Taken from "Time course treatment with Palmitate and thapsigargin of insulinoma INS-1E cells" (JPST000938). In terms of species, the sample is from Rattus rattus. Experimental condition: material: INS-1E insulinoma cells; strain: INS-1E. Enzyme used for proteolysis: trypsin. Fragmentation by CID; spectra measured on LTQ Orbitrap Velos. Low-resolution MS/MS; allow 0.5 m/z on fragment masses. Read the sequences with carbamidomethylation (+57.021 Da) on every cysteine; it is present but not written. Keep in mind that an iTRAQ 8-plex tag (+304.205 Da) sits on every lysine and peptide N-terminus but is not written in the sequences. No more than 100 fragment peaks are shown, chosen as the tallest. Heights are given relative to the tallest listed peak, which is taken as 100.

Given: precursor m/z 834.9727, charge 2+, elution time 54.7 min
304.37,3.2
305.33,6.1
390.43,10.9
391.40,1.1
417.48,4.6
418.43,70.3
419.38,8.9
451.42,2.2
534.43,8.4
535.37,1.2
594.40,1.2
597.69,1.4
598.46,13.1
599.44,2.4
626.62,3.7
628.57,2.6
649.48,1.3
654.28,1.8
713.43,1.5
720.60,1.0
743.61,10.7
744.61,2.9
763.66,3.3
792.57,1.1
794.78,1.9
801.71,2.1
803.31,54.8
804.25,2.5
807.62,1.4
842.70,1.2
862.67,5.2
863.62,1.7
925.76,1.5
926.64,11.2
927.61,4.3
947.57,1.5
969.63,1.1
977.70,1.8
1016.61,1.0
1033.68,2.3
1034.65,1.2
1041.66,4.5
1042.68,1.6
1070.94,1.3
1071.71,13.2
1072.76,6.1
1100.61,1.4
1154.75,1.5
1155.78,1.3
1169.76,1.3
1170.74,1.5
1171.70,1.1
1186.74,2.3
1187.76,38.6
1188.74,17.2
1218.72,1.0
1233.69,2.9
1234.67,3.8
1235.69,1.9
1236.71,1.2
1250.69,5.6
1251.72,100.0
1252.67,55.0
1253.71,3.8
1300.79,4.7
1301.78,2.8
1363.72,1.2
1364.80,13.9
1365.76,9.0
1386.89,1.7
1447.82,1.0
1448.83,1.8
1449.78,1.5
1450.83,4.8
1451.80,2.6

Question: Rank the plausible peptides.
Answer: IPLDVNDM(+15.99)K
Reliability: 99%
Lower-ranked matches: -

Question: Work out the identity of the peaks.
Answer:
- y1, 451.42
- y2, 598.46
- y5, 926.64
- y6, 1041.66
- y8, 1251.72
- y8 2+, 626.62
- b1, 418.43
- b3, 628.57
- b4, 743.61
- b7, 1071.71
- y8-H2O, 1233.69
- y8-NH3, 1234.67
- a1, 390.43
- b1 M+1, 419.38
- y2 M+1, 599.44
- b4 M+1, 744.61
- y5 M+1, 927.61
- y6 M+1, 1042.68
- b7 M+1, 1072.76
- y8-NH3 M+1, 1235.69
- y8 M+1, 1252.67

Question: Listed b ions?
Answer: b1, b3, b4 and b7.

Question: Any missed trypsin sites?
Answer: No site was missed.

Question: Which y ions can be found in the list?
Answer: y1, y2, y5, y6 and y8.

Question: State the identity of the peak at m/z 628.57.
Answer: The annotation at m/z 628.57 is b3, which stands for the first 3 residues (IPL), charge 1+.